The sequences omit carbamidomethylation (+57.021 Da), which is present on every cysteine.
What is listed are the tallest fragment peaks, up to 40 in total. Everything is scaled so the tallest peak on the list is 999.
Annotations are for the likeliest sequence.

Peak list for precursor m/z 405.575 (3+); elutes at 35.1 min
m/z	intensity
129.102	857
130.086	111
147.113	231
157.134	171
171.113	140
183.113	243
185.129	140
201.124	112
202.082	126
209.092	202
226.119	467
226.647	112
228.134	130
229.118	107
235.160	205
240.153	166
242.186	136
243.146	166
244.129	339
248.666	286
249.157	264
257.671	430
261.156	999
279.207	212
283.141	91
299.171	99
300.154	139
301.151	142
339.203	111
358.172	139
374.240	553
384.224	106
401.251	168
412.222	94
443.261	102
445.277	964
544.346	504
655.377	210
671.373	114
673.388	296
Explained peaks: y(1)-H2O = 129.10, y(1)-NH3 = 130.09, y(1) = 147.11, internal AL-CO = 157.13, internal VA = 171.11, internal AL = 185.13, internal VE-CO = 201.12, internal NS = 202.08, internal LN = 228.13, internal VE = 229.12, b(2) = 242.19, y(2)-H2O = 243.15, y(2)-NH3 = 244.13, y(2) = 261.16, internal NSV-H2O = 283.14, internal ALN = 299.17, internal EVA = 300.15, internal NSV = 301.15, b(3)-NH3 = 339.20, y(3) = 374.24, b(4) = 443.26, y(4) = 445.28, y(5) = 544.35, y(6)-H2O = 655.38, b(6) = 671.37, y(6) = 673.39
Candidate peptides: {"LKNSVEVALNK": "99%"}
Molecular formula: C53H95N15O17
Theoretical neutral mass: 1213.7030 Da
Explained intensity: 70%
Cleavages seen: 8 of 10
Protein: Tyrosine--tRNA ligase, cytoplasmic (YARS1, P54577)
Location: 309-319
Precursor neutral mass: 1213.703 Da
Order taken from the database: L1-K2, N3-S4

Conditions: Sample organism: Homo sapiens. Fragmentation by HCD.